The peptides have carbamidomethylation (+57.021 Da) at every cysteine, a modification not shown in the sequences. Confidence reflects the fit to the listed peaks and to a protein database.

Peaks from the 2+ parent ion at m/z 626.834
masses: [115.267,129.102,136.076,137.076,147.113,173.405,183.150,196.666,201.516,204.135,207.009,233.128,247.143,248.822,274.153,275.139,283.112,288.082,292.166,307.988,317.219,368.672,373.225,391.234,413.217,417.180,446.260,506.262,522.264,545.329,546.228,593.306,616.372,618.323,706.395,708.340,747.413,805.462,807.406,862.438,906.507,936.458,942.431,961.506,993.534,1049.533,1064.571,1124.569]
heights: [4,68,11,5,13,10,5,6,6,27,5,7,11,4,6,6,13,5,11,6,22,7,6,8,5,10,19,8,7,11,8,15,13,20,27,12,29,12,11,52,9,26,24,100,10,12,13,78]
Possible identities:
- KYVDMAVELGK [0.99]
Modifications: none; Formula: C56H93N13O17S; Matched intensity: 72%; Backbone bonds with an ion: 10 of 10
Ions assigned: y1-H2O = 129.102, imm(Y) = 136.076, y1 = 147.113, y2 = 204.135, b2-H2O = 274.153, b2-NH3 = 275.139, b2 = 292.166, y3 = 317.219, b3-H2O = 373.225, b3 = 391.234, internal-VDMA = 417.180, y4 = 446.260, b4 = 506.262, y5 = 545.329, y6 = 616.372, prec-NH3++ = 618.323, b6 = 708.340, y7 = 747.413, b7 = 807.406, y8 = 862.438, b8 = 936.458, y9 = 961.506, b9 = 1049.533, y10 = 1124.569

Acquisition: Sample origin: Ferrimicrobium acidiphilum DSM 19497. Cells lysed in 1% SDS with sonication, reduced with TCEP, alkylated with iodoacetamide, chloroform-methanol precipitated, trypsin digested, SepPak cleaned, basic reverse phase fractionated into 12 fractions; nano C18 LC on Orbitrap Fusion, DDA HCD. The sample: strain: DSM 19497; material: cells. Proteolysis was carried out with trypsin. Instrument: Orbitrap Fusion, HCD.